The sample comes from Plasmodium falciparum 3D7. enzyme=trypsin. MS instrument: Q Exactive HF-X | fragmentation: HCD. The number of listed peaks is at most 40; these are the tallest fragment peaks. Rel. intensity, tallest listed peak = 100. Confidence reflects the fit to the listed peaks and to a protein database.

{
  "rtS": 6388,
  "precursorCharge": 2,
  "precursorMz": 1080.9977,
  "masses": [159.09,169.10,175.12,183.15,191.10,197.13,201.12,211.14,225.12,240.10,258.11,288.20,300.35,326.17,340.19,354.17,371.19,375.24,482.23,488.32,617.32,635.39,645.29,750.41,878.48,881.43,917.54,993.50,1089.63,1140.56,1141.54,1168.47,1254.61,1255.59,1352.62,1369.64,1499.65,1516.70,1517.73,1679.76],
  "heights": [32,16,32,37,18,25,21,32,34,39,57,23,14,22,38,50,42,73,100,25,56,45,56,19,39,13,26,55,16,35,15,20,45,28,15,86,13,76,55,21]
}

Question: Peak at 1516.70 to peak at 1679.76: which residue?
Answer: The observed gap, 163.06, agrees with the residue mass of tyrosine (Y), 163.06.

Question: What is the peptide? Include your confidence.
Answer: [Gln->pyro-Glu]-QLEQYFDNFDQDFLSLR 0.99

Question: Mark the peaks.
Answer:
m/z 175.12: y1
m/z 197.13: a2
m/z 201.12: internal-LS
m/z 225.12: b2
m/z 240.10: internal-EQ-H2O
m/z 258.11: internal-EQ
m/z 288.20: y2
m/z 326.17: a3
m/z 354.17: b3
m/z 371.19: internal-LEQ
m/z 375.24: y3
m/z 482.23: b4
m/z 488.32: y4
m/z 635.39: y5
m/z 645.29: b5
m/z 750.41: y6
m/z 878.48: y7
m/z 993.50: y8
m/z 1140.56: y9
m/z 1254.61: y10
m/z 1352.62: y11-NH3
m/z 1369.64: y11
m/z 1516.70: y12
m/z 1679.76: y13